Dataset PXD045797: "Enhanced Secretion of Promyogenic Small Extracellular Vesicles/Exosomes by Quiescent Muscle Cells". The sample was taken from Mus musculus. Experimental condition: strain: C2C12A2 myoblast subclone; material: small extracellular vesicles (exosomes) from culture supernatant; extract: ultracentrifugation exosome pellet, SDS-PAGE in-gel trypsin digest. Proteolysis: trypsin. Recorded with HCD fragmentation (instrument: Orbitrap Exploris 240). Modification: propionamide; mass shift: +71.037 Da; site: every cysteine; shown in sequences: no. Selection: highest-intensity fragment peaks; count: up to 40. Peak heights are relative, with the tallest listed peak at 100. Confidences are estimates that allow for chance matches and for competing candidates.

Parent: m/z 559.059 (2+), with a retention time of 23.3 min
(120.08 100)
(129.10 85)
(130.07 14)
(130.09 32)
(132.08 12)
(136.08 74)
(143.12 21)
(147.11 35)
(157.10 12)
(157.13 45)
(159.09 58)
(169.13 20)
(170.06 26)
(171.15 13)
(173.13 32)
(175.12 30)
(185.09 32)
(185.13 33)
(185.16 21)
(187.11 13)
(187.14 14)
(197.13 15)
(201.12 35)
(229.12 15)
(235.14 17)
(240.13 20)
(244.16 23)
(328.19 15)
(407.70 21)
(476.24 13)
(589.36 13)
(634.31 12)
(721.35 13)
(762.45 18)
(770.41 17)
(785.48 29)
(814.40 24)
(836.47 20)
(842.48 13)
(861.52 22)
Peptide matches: no peptide assigned